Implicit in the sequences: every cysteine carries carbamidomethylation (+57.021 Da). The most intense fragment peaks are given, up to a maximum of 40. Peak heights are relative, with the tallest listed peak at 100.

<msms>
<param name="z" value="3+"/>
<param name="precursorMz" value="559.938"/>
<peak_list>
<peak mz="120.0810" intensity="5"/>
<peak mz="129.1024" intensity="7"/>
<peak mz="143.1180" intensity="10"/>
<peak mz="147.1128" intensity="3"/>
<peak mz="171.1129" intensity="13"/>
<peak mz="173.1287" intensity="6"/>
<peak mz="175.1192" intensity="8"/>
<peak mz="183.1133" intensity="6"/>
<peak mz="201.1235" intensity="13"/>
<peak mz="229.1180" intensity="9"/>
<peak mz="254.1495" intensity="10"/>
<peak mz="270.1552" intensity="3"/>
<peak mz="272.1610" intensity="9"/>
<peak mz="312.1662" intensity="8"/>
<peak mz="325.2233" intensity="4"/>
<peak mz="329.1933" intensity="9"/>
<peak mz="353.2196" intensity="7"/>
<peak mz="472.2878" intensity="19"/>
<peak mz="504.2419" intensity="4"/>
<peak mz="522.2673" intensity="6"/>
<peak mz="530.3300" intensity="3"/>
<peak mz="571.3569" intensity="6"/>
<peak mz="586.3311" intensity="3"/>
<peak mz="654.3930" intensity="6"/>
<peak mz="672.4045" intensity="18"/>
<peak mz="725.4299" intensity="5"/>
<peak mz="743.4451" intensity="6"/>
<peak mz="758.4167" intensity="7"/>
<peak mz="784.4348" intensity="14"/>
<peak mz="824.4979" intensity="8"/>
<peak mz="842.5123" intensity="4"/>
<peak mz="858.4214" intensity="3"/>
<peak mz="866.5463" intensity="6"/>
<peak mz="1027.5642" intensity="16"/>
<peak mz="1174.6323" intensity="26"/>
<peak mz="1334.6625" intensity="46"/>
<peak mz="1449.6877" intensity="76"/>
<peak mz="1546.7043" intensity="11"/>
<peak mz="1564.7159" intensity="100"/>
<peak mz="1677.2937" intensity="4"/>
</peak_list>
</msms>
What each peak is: 175.1192 [y1], 329.1933 [y3], 586.3311 [y6], 784.4348 [y8], 1027.5642 [y10], 1174.6323 [y11], 1334.6625 [y12], 1449.6877 [y13], 1564.7159 [y14], 229.1180 [b2], 312.1662 [y3-NH3], 1546.7043 [y14-H2O], 201.1235 [a2], 254.1495 [internal GVP], 120.0810 [immonium F]
Best match: IDDCFSRPTTGVPGR (almost certain, 99%)
Formula: C70H112N22O24S | Calculated monoisotopic mass: 1676.7941 Da | Matched intensity: 67% | Protein: Serine palmitoyltransferase 2 (LCB2, P40970) | Position in protein: 118-132 | Species: Saccharomyces cerevisiae | Neutral mass: 1676.792 Da

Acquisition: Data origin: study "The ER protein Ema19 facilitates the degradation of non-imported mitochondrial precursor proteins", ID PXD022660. Species in the dataset: Chlamydomonas reinhardtii and Saccharomyces cerevisiae. The study asks how the ER membrane protein Ema19 affects the fate of mitochondrial precursor proteins that fail to be imported in yeast. Experimental condition: material: cell lysate; medium: full medium with 2% glucose; extract: GFP-Trap co-immunoprecipitation, on-bead tryptic digest. The digestion used trypsin. Data acquired on Q Exactive HF. Note that fragments of known charge are reported as if singly charged.